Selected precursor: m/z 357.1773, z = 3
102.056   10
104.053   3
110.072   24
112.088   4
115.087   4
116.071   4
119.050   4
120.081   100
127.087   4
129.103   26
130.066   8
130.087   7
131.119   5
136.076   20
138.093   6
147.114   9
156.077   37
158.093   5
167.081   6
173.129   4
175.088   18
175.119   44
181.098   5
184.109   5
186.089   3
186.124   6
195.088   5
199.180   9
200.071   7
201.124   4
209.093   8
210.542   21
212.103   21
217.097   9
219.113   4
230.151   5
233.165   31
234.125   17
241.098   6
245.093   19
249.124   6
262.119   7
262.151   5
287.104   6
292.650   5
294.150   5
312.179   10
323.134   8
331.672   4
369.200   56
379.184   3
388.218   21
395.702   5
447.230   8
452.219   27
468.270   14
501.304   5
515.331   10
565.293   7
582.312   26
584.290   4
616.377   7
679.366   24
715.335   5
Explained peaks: {"y1 +R": 175.119, "y2 +H": 312.179, "y3 +G": 369.200, "y4 +V": 468.270, "y5 +N": 582.312, "y6 +P": 679.366, "b2 +NF": 262.119, "y1-NH3": 158.093, "y6-NH3²⁺": 331.672, "y7-H2O²⁺": 395.702, "b2-NH3": 245.093, "a2": 234.125, "PN-CO internal": 184.109, "GH internal": 195.088, "PN internal": 212.103, "E immonium": 102.056, "H immonium": 110.072, "R-NH3 immonium": 112.088, "F immonium": 120.081}
Likeliest peptide: NFEPNVGHR (prob. 99%)
Elemental formula: C46H68N16O14 | Monoisotopic mass: 1068.5101 Da | Bond coverage: 7 of 8 | Species: Bacillus subtilis | Neutral mass: 1068.510 Da

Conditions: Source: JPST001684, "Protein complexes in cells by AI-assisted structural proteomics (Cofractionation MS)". Sample species: Bacillus subtilis subsp. subtilis str. 168. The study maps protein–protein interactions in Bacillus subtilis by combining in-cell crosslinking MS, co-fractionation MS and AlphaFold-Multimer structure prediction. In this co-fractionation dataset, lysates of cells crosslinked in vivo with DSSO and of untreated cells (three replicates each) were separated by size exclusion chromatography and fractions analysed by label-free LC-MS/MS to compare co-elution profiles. The peptides come from proteins digested with trypsin. Note that the instrument was Q Exactive.